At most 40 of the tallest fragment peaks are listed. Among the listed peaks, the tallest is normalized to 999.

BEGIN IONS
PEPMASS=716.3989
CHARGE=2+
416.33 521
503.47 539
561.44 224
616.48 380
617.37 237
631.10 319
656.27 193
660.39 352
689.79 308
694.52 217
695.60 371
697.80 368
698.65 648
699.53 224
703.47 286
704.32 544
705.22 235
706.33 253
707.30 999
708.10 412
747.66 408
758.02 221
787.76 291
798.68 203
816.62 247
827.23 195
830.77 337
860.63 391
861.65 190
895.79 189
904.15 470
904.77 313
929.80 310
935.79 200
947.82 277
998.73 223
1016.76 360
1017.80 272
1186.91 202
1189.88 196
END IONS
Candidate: LEELSLMLSGLAR (prob. 0.99)
PTMs: none | Chemical formula: C62H110N16O20S | Precursor mass error: +2.1 ppm | Cleavages seen: 8 of 12 | Observed mass: 1430.783 Da
Peak assignments: [(416.33, "y4"), (503.47, "y5"), (616.48, "y6"), (707.30, "prec-H2O^2"), (747.66, "y7"), (798.68, "b7-H2O"), (816.62, "b7"), (860.63, "y8"), (861.65, "y8 M+1"), (929.80, "b8"), (947.82, "y9"), (998.73, "b9-H2O"), (1016.76, "b9"), (1017.80, "b9 M+1"), (1186.91, "b11"), (1189.88, "y11")]

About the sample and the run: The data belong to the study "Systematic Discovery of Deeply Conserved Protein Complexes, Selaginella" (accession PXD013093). Material from Selaginella moellendorffii was analysed. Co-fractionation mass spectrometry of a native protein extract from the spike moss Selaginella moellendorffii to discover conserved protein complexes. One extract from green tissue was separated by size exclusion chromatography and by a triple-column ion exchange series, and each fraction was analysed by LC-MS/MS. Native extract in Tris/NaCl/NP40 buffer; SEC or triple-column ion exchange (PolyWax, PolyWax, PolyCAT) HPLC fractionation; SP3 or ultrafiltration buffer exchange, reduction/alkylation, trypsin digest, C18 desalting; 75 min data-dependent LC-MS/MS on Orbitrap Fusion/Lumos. Proteins were subjected to digestion with trypsin. Instrument of acquisition: Orbitrap Fusion Lumos. Fragment m/z values are accurate only to about 0.5.